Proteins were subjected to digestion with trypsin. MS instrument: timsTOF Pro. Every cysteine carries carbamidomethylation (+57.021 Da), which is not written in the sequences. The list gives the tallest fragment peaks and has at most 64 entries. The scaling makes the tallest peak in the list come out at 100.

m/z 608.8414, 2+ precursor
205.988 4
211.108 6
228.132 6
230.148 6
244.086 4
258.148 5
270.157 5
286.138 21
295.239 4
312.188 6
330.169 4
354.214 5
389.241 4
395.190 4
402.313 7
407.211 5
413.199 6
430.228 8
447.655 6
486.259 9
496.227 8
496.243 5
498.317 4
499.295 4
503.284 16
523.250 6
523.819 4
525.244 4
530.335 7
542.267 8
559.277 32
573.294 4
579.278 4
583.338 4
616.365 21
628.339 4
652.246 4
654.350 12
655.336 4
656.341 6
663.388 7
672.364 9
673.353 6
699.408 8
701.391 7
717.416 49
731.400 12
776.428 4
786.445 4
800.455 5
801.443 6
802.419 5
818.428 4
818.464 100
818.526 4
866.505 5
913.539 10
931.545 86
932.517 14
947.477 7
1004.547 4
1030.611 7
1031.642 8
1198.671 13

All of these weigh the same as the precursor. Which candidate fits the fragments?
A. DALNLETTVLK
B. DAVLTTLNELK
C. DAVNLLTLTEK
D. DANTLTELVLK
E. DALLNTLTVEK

B. b and y ions matched: 1 for A, 8 for B, 3 for C, 1 for D and 2 for E.

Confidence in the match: 0.99
Assigned peaks:
  818.46 y7
  931.55 y8
  717.42 y6
  286.14 b3
  616.37 y5
  503.28 y4
  913.54 y8-18
  486.26 y4-17
  430.23 TTLN internal
  699.41 y6-18
  1030.61 y9
  801.44 y7-17
  258.15 a3
  800.46 y7-18
  389.24 y3